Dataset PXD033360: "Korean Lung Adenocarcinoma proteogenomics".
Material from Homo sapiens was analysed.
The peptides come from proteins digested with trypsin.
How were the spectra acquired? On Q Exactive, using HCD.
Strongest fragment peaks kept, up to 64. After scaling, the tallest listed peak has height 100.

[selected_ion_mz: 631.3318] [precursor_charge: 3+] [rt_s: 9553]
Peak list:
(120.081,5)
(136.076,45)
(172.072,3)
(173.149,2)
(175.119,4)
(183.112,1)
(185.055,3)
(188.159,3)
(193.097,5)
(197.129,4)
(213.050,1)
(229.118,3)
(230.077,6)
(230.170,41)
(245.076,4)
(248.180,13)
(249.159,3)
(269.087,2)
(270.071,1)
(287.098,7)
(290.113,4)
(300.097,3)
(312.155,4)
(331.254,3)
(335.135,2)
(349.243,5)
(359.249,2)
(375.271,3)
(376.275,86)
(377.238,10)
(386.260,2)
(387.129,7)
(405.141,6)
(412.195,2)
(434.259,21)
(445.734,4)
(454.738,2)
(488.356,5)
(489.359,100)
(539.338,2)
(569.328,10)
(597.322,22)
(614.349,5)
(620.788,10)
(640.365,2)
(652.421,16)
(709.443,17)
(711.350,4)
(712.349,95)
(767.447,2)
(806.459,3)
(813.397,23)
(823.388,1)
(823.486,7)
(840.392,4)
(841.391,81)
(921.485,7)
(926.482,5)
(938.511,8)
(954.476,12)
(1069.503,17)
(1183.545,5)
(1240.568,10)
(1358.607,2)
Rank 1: (+229.16)-FGYDEIDNGYLK(+229.16)
Assignment confidence: confident
Formula: C82[13C]8H132N16[15N]2O26
Calculated mass: 1890.9769 Da
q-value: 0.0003
Neutral mass: 1890.974 Da
Order not shown by the fragments: none
Fragment annotation:
y1: 376.275
y2: 489.359
y3: 652.421
y4: 709.443
y5: 823.486
y6: 938.511
b1: 377.238
b2: 434.259
b3: 597.322
b4: 712.349
b5: 841.391
b6: 954.476
b7: 1069.503
b8: 1183.545
b9: 1240.568
y1-NH3: 359.249
y5-NH3: 806.459
y6-NH3: 921.485
b5-H2O: 823.388
a1: 349.243
a3: 569.328
a5: 813.397
a6: 926.482
internal-NG: 172.072
internal-ID: 229.118
internal-DN: 230.077
internal-DE: 245.076
internal-DNG: 287.098
internal-NGY: 335.135
F immonium: 120.081
Y immonium: 136.076
intact tag: 230.170